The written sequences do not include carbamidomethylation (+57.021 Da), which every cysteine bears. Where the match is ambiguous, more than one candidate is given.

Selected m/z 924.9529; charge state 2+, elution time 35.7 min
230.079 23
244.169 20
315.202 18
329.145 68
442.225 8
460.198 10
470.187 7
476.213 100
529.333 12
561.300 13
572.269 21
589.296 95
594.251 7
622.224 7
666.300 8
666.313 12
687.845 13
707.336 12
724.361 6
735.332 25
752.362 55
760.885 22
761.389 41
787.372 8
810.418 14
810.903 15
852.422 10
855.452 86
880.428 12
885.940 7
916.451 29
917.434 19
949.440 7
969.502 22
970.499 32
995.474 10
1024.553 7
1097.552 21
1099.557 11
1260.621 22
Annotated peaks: y2 +PK 244.169, y3 +A 315.202, y5 +LT 529.333, y8 +PND 855.452, y9 +N 969.502, y10 +Q 1097.552, y11 +Y 1260.621, y13²⁺ +FL 760.885, y14²⁺ +V 810.418, b2 +DN 230.079, b3 +V 329.145, b4 +F 476.213, b5 +L 589.296, b6 +Y 752.362, b7 +Q 880.428, b5-NH3 572.269, b6-NH3 735.332, a5 561.300, a6 724.361, a7 852.422, precursor-NH3²⁺ 916.451
Top hit: DNVFLYQNPNDLTAPK [high]
Chemical formula: C83H125N21O27
Mass error: -7.6 ppm
Matched intensity: 74%
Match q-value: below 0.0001
Observed mass: 1847.891 Da
Stretches of unproven order: D1-N2, P9-D11, L12-T13, P15-K16

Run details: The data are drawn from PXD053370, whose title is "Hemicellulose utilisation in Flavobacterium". Material from Flavobacterium sp. F52 was analysed. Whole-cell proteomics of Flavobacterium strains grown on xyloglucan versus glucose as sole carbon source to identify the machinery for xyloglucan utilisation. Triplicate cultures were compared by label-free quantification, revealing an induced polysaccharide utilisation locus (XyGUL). Sample conditions: strain: DSM2064 (UW101); material: whole cells; medium: minimal A medium with glucose. Proteolytic enzyme: trypsin. MS used: Orbitrap Fusion.